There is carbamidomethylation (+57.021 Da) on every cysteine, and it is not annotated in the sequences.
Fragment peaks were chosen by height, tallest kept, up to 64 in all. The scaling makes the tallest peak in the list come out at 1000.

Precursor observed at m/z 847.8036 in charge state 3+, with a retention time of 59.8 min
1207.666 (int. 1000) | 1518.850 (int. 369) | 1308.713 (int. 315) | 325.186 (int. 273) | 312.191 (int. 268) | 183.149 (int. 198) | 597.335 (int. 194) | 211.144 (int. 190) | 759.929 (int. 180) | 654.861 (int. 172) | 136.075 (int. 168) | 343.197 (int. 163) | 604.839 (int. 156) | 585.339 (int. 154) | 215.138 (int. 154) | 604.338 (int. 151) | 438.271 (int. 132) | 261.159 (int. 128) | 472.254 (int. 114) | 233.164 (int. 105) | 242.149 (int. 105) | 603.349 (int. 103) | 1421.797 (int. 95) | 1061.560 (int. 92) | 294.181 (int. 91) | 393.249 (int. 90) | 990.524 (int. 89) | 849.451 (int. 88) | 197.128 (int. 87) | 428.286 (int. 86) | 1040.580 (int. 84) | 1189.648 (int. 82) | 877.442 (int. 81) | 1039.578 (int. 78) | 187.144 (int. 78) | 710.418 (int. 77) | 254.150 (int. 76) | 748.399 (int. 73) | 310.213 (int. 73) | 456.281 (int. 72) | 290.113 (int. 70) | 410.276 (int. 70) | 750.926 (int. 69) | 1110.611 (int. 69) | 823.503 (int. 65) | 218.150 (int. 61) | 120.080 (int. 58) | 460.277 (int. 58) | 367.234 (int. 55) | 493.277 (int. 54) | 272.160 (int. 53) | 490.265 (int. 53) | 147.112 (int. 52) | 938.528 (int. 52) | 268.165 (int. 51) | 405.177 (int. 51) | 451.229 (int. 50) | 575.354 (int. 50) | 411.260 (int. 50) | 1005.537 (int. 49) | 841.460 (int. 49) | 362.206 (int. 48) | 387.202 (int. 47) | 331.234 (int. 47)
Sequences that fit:
- AGLTLFLGSYPITPATDILHELAK: 99%
Modifications: none
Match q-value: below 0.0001
Matched peaks:
  120.080 immonium F
  136.075 immonium Y
  147.112 y1
  183.149 int(PI-CO)
  187.144 int(LT-CO)
  197.128 int(LT-H2O)
  211.144 int(PI)
  215.138 int(LT)
  218.150 y2
  233.164 int(LF-CO)
  242.149 b3
  254.150 int(GLT-H2O)
  261.159 int(LF)
  272.160 int(GLT)
  294.181 int(PIT-H2O)
  312.191 int(PIT)
  325.186 b4-H2O
  331.234 y3
  343.197 b4
  362.206 int(TLF)
  405.177 int(GSYP)
  428.286 a5
  438.271 b5-H2O
  451.229 int(HELA)
  456.281 b5
  460.277 y4
  493.277 int(ILHE)
  575.354 a6
  585.339 b6-H2O
  597.335 y5
  603.349 b6
  604.338 y11++
  604.839 y11++ 13C
  654.861 y12++
  710.418 y6
  750.926 y14-H2O++
  759.929 y14++
  823.503 y7
  841.460 y15++
  938.528 y8
  1005.537 b10-H2O
  1039.578 y9
  1040.580 y9 13C
  1110.611 y10
  1189.648 y11-H2O
  1207.666 y11
  1308.713 y12
  1421.797 y13
  1518.850 y14

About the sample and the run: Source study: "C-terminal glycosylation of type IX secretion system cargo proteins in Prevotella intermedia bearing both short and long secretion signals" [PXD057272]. The origin of the sample is Prevotella intermedia ATCC 25611 = DSM 20706. Sample details: strain: ATCC 25611; medium: brain-heart infusion and tryptic soy broth with hemin, vitamin K and cysteine; time: 24 h growth. Digested with trypsin. Recorded on Orbitrap Fusion Lumos.